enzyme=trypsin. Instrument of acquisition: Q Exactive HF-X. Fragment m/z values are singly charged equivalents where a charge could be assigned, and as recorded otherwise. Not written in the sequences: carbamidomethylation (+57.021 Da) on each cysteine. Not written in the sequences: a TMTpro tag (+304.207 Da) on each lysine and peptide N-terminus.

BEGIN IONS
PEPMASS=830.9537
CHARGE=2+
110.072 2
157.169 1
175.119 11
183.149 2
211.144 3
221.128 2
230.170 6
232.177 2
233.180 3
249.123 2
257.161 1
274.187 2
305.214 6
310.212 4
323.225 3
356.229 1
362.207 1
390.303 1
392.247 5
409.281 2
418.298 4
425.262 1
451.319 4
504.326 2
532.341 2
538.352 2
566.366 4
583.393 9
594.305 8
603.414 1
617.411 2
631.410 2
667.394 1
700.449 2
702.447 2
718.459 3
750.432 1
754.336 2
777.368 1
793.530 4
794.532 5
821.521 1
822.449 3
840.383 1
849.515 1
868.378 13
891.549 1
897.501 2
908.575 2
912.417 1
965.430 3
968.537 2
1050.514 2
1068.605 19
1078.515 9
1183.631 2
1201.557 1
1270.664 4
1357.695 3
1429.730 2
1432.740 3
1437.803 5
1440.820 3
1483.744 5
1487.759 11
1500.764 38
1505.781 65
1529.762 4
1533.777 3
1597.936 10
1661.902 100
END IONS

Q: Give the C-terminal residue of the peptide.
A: The residue is arginine (R).

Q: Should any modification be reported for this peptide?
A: The answer is no.

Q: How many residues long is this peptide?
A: Peptide length = 12 residues.

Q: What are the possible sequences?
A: {"SSDCNPIPLVVR": 0.99}

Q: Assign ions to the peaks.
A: {"y1+": 175.119, "y2-NH3+": 257.161, "y2+": 274.187, "whole tag": 305.214, "y3-NH3+": 356.229, "b1+": 392.247, "y5-NH3+": 566.366, "y5+": 583.393, "b3+": 594.305, "b4+": 754.336, "y7+": 793.530, "p-NH3++": 822.449, "a5+": 840.383, "b5+": 868.378, "b6+": 965.430, "a7+": 1050.514, "b7+": 1078.515}